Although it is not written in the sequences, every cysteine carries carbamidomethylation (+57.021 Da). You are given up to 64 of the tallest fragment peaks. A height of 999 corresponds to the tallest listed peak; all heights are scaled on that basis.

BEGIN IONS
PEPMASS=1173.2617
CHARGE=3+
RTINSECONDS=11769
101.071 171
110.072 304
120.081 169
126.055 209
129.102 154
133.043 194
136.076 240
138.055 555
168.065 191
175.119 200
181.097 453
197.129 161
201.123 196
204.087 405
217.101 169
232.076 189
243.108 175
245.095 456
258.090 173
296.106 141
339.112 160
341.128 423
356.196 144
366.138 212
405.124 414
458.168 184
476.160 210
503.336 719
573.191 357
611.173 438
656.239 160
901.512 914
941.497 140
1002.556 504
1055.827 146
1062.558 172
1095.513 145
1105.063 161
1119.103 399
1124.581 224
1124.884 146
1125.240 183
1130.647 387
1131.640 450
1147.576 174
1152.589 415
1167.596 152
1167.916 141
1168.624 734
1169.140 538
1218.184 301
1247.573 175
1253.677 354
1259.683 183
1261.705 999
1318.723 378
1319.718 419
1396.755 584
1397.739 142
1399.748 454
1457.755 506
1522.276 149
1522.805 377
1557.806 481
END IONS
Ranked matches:
* M[Oxidation]PCAEDYLSVVLNQLCVLHEKTPVSDRVTK, probability 99%
Calculated monoisotopic mass: 3516.7415 Da | Precursor error: +6.2 ppm | Bonds covered: 16 of 29 | Organism: Homo sapiens | Precursor neutral mass: 3516.763 Da
Annotated peaks: 101.071 Q immonium; 110.072 H immonium; 129.102 y1-18; 133.043 C(cam) immonium; 136.076 Y immonium; 181.097 b2-64; 197.129 PV internal; 201.123 LS internal; 217.101 a2; 232.076 CA internal; 243.108 NQ internal; 245.095 b2; 258.090 PC internal; 341.128 b3-64; 405.124 b3; 458.168 PCAE internal; 476.160 b4; 503.336 y4; 901.512 y8; 941.497 y16(2+); 1002.556 y9; 1062.558 y18(2+); 1119.103 y19(2+); 1130.647 y10; 1167.596 p-17(3+); 1168.624 y20(2+); 1218.184 y21(2+); 1259.683 y11; 1261.705 y22(2+); 1396.755 y12; 1399.748 y24(2+)

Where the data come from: The sample under study is from Homo sapiens. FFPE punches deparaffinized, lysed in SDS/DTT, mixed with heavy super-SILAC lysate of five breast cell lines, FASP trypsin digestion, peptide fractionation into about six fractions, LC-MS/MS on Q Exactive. Enzyme: trypsin. Peptides were fragmented with HCD.